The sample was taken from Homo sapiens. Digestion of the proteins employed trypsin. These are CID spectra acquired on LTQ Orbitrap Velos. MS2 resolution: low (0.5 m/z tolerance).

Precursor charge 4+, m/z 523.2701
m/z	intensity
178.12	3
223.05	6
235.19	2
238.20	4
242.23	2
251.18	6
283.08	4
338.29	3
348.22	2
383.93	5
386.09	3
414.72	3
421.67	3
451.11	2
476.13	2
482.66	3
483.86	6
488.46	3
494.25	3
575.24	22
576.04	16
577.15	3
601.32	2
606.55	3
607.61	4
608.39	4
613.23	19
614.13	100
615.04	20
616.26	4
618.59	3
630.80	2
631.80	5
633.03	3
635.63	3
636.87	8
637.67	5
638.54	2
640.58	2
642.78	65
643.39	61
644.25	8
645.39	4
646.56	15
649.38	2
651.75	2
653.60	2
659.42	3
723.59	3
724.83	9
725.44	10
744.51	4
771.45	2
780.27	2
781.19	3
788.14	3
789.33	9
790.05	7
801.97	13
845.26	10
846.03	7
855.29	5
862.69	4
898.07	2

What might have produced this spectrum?
YSDFEWLR[+6.0201]SELER[+6.0201]ESK[+4.0251], probability 99%

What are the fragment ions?
238.20 y2, 771.45 y6, 575.24 y9++, 724.83 y11++, 789.33 y12++, 614.13 y14+++, 643.39 y15+++, 251.18 b2

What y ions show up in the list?
y2, y6, y9, y11, y12, y14 and y15.

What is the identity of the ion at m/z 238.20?
The signal at m/z 238.20 corresponds to y2, namely the last 2 residues (SK), charge 1+.

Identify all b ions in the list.
b2.